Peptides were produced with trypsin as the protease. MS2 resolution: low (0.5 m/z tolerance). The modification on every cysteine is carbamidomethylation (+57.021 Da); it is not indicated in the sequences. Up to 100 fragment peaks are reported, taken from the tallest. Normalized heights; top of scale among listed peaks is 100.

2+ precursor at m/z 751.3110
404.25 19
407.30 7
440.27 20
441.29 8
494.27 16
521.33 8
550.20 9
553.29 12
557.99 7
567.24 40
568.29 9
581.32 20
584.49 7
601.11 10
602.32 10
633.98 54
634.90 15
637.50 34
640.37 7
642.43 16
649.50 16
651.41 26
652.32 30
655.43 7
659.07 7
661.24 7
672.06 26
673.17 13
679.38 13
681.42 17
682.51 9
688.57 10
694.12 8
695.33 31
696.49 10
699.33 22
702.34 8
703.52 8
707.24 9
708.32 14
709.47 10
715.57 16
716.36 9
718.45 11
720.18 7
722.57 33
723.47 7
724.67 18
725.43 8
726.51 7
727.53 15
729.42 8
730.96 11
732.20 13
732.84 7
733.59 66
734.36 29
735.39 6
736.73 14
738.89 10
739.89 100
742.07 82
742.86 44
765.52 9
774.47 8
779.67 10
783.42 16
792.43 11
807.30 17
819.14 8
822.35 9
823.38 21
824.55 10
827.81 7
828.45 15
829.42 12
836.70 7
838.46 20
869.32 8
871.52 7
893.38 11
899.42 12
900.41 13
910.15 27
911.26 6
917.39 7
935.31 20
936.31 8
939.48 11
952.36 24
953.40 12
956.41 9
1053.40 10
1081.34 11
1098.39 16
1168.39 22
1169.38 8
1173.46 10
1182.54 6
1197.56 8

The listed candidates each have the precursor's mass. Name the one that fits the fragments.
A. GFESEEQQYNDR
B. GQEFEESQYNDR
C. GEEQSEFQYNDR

(A)
The matched b and y ions number 15 for A, 10 for B and 7 for C.

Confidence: confident, 99%
Annotated peaks: 404.25 (y3), 550.20 (b5), 567.24 (y4), 568.29 (y4 M+1), 661.24 (b6-H2O), 695.33 (y5), 696.49 (y5 M+1), 742.07 (precursor-H2O++), 807.30 (b7), 823.38 (y6), 824.55 (y6 M+1), 917.39 (b8-H2O), 935.31 (b8), 936.31 (b8 M+1), 952.36 (y7), 953.40 (y7 M+1), 1081.34 (y8 or b9-NH3), 1098.39 (b9), 1168.39 (y9), 1169.38 (y9 M+1)